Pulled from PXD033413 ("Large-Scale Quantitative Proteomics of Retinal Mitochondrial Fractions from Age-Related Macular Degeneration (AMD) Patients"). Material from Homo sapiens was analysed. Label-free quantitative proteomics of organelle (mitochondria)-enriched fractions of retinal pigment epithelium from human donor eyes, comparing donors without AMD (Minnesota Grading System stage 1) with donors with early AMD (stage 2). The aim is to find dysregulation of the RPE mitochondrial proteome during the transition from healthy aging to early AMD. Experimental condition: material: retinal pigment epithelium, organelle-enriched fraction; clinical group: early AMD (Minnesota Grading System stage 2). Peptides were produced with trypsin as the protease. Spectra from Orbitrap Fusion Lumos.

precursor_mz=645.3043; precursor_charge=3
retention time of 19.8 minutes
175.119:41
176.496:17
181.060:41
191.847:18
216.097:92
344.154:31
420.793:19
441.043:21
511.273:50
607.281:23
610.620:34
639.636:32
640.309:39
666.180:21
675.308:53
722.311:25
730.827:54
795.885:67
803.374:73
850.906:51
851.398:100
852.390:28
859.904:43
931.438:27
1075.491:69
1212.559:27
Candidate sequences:
* SQQLQHHGSQYEAQHR: high, 99%
Theoretical neutral mass: 1932.8939 Da; Mass error: -1.5 ppm; Matched intensity: 77%; Cleavages seen: 10 of 15; Protein's organism: Homo sapiens; Observed mass: 1932.891 Da
Assigned peaks:
y1	175.119
b2	216.097
b3	344.154
y4	511.273
p-NH3^3	639.636
y5	640.309
y11^2	675.308
y12-NH3^2	730.827
y13^2	795.885
y6	803.374
y14-H2O^2	850.906
y14-NH3^2	851.398
y14^2	859.904
y7	931.438
y9	1075.491
y10	1212.559